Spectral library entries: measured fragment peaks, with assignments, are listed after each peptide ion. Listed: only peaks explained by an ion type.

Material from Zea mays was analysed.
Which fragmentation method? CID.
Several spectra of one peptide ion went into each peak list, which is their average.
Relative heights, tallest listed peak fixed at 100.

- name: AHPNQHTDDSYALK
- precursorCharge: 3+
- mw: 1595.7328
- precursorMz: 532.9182
|Peak m/z|Height|Annotation|
|-----|-----|-----|
|209.101|16|b2|
|331.227|7|y3|
|340.155|4|y6-NH3^2|
|354.142|4|int. HTD|
|494.291|8|y4|
|526.901|7|prec-H2O^3|
|548.248|8|b5|
|552.222|22|b10^2|
|578.255|6|int. PNQHT|
|580.767|5|y10-NH3^2|
|581.322|10|y5|
|624.749|17|b11-H2O^2|
|625.242|8|b11-NH3^2|
|646.287|12|y11^2|
|646.795|14|y11^2 isotope|
|685.808|21|y12-H2O^2|
|693.277|6|int. PNQHTD|
|694.818|100|y12^2|
|696.354|11|y6|
|811.375|21|y7|
|883.364|4|b8-H2O|
|912.418|24|y8|
|1049.486|19|y9|
|1103.456|5|b10|
|1177.549|4|y10|
Reliability: 99%

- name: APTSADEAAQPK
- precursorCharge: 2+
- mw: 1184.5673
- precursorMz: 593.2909
|Peak m/z|Height|Annotation|
|-----|-----|-----|
|244.161|15|y2|
|270.139|6|b3|
|339.161|10|b4-H2O|
|354.209|5|y3-H2O|
|355.191|8|y3-NH3|
|357.170|12|b4|
|372.220|8|y3|
|410.196|7|b5-H2O|
|428.208|6|b5|
|443.254|9|y4|
|472.194|5|int. PTSAD|
|500.233|11|y10-H2O^2|
|514.291|15|y5|
|543.233|10|b6|
|548.759|8|y11-H2O^2|
|557.764|100|y11^2|
|584.277|24|prec-H2O^2|
|601.242|4|int. PTSADE|
|643.332|21|y6|
|672.273|16|b7|
|725.299|5|b8-H2O|
|743.311|13|b8|
|758.356|46|y7|
|796.345|5|b9-H2O|
|814.343|13|b9|
|829.393|45|y8|
|916.426|77|y9|
|924.394|7|b10-H2O|
|942.404|14|b10|
|999.464|8|y10-H2O|
|1017.472|67|y10|
|1114.529|7|y11|
Reliability: 99%

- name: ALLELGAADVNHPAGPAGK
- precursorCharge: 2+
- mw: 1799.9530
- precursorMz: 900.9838
|Peak m/z|Height|Annotation|
|-----|-----|-----|
|399.254|20|a4|
|427.248|74|b4|
|429.239|35|y5|
|512.336|19|a5|
|540.331|37|b5|
|597.326|100|y7|
|668.388|25|b7|
|687.848|32|y15^2|
|734.384|21|y8|
|739.424|24|b8|
|752.371|25|y16^2|
|752.869|29|y16^2 isotope|
|808.910|34|y17^2|
|809.414|42|y17^2 isotope|
|848.427|29|y9|
|891.965|17|prec-H2O^2|
|892.462|25|prec-NH3^2|
|947.490|30|y10|
|953.515|14|b10|
|1062.521|39|y11|
|1133.554|37|y12|
|1204.606|36|b12|
|1261.612|58|y14|
|1374.697|19|y15|
Reliability: 99%

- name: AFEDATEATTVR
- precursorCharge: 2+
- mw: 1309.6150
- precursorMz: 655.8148
|Peak m/z|Height|Annotation|
|-----|-----|-----|
|375.233|10|y3|
|389.214|6|y7^2|
|392.134|8|int. FED|
|445.169|8|b4-H2O|
|463.175|13|b4|
|464.173|6|b4 isotope|
|476.280|8|y4|
|506.224|7|a5|
|534.210|6|b5|
|547.313|31|y5|
|548.310|11|y5 isotope|
|611.283|8|y11-H2O^2|
|611.789|11|y11-NH3^2|
|620.291|9|y11^2|
|647.296|11|prec-NH3^2|
|658.343|5|y6-H2O|
|676.350|62|y6|
|777.398|100|y7|
|848.433|51|y8|
|945.460|5|y9-H2O|
|946.444|5|y9-NH3|
|963.462|68|y9|
|1074.495|9|y10-H2O|
|1092.497|44|y10|
Reliability: 99%